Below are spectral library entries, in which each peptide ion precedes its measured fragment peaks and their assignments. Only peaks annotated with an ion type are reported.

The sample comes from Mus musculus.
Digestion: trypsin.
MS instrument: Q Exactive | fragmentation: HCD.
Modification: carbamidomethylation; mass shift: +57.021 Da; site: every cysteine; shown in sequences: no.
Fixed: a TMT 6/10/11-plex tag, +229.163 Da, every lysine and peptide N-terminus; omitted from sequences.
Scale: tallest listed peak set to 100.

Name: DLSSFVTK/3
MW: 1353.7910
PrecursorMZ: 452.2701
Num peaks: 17
120.081 100 imm. F
230.170 42 tag ion
345.196 14 b1
376.275 40 y1
430.286 4 a2
458.278 8 b2
477.323 57 y2
527.302 7 b3-H2O
545.312 16 b3
558.381 3 y3-H2O
576.391 10 y3
604.349 9 a4
614.333 23 b4-H2O
632.344 26 b4
751.417 12 a5
761.403 5 b5-H2O
779.412 8 b5
Assignment confidence: confident

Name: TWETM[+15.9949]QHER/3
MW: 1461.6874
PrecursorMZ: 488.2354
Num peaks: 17
101.071 17 imm. Q
102.055 55 imm. E
110.072 100 imm. H
112.087 15 imm. R-NH3
158.092 10 y1-NH3
159.091 14 imm. W
175.119 91 y1
230.170 66 tag ion
304.162 19 y2
331.217 27 b1
441.220 31 y3
517.298 25 b2
552.254 12 y4-NH3
569.280 19 y4
646.339 37 b3
652.316 17 y5-CH4SO
747.389 11 b4
Assignment confidence: confident

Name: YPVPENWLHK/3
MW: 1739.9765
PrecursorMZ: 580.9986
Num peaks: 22
102.055 7 imm. E
110.071 51 imm. H
136.076 11 imm. Y
159.091 65 imm. W
169.133 6 int(PV-CO)
197.128 9 int(PV)
199.107 6 int(PE-CO)
227.102 8 int(PE)
230.170 100 tag ion
257.170 30 y2^2+
341.145 16 int(PEN)
365.238 9 a1
376.275 91 y1
393.233 30 b1
490.286 6 b2
513.334 53 y2
561.359 11 a3
589.354 43 b3
626.418 14 y3
815.448 10 b5
901.497 4 a6
929.491 22 b6
Assignment confidence: confident

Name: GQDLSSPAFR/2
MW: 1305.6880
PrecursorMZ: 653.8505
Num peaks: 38
112.087 12 imm. R-NH3
120.081 43 imm. F
141.102 6 int(PA-CO)
157.108 4 y1-H2O
158.092 19 y1-NH3
169.097 22 int(PA)
175.119 91 y1
185.092 5 int(SP)
230.170 47 tag ion
256.129 9 int(SPA)
259.196 8 a1
287.191 21 b1
305.160 25 y2-NH3
316.165 7 int(PAF)
322.186 14 y2
376.198 4 y3-NH3
387.255 9 a2
415.249 16 b2
473.250 31 y4-NH3
490.277 25 y4
530.276 100 b3
560.282 5 y5-NH3
577.308 10 y5
643.360 25 b4
644.845 9 precursor-H2O^2+
664.340 12 y6
702.396 6 a5
712.381 12 b5-H2O
730.392 28 b5
759.414 4 y7-H2O
777.424 77 y7
789.429 16 a6
799.413 27 b6-H2O
817.424 41 b6
892.451 10 y8
957.519 13 a8
985.513 23 b8
1020.509 7 y9
Assignment confidence: confident

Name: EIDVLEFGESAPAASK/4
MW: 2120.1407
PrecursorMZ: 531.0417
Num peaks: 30
102.055 30 imm. E
120.081 85 imm. F
141.102 21 int(AP-CO)
159.076 7 int(SA)
169.097 22 int(AP)
187.071 20 int(GE)
205.097 9 int(FG)
230.170 34 tag ion
232.157 4 y2^2+
240.134 7 int(APA)
243.134 5 int(LE)
256.092 18 int(GES-H2O)
274.103 7 int(GES)
331.217 6 a1
334.138 6 int(EFG)
342.715 4 y5-H2O^2+
351.720 16 y5^2+
359.212 11 b1
376.275 42 y1
463.307 51 y2
472.296 8 b2
534.344 37 y3
587.323 100 b3
605.381 26 y4
658.396 7 a4
684.422 4 y5-H2O
686.391 68 b4
702.433 40 y5
799.474 27 b5
928.517 27 b6
Assignment confidence: confident